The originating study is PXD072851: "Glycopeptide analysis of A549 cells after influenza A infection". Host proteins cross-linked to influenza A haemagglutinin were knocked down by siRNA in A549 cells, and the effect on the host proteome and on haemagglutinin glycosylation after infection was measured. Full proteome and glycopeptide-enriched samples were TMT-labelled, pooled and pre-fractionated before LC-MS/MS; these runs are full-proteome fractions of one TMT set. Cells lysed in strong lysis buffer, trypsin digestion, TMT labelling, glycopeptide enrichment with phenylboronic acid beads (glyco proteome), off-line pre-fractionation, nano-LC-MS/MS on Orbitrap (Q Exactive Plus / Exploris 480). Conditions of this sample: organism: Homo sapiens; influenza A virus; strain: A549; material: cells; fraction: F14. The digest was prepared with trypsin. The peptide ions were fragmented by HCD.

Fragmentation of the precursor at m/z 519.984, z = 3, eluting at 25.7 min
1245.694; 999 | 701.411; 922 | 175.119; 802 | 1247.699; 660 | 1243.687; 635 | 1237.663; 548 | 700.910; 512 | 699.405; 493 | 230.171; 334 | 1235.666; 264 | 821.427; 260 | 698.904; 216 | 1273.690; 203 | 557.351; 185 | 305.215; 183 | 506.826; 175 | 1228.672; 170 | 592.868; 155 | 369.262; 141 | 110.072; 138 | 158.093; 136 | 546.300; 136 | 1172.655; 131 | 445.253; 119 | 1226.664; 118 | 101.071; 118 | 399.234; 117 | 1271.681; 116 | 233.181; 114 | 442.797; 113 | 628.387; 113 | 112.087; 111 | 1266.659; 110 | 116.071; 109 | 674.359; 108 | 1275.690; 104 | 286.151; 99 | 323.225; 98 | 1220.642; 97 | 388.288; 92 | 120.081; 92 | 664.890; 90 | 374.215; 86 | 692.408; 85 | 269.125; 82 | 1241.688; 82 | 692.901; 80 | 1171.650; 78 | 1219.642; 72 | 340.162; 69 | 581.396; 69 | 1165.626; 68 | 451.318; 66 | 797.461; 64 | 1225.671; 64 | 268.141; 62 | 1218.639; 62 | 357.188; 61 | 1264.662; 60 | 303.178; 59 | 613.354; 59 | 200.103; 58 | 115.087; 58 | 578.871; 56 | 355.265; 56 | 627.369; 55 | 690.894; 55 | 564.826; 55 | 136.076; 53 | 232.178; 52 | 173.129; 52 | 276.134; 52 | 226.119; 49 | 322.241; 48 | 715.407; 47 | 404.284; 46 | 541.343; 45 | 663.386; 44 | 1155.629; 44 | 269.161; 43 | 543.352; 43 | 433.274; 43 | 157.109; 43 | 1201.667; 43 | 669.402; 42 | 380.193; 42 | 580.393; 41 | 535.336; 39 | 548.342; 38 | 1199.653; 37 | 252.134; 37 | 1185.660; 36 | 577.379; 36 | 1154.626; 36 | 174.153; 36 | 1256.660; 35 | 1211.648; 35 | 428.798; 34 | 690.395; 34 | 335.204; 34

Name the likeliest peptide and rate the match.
{"(tmtpro)-K(tmtpro)FQTAAQR": "99%"}

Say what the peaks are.
imm. Q = 101.07; imm. R-NH3 = 112.09; imm. F = 120.08; y1-H2O = 157.11; y1-NH3 = 158.09; y1 = 175.12; y2-NH3 = 286.15; y2 = 303.18; tag ion = 305.22; y3-NH3 = 357.19; b1^2 = 369.26; y3 = 374.22; b2^2 = 442.80; y4 = 445.25; b3^2 = 506.83; y5 = 546.30; b4-H2O^2 = 548.34; b4^2 = 557.35; b5^2 = 592.87; b6^2 = 628.39; y6 = 674.36; y7 = 821.43

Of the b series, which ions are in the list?
b1, b2, b3, b4, b5 and b6.

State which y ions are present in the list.
y1, y2, y3, y4, y5, y6 and y7.

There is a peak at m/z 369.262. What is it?
m/z 369.262 is identified as b1^2, representing the first residue (K), charge 2+.

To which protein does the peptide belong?
Nucleoprotein (NP, A0A3G2CFP0, Influenza A), residues 229 to 236.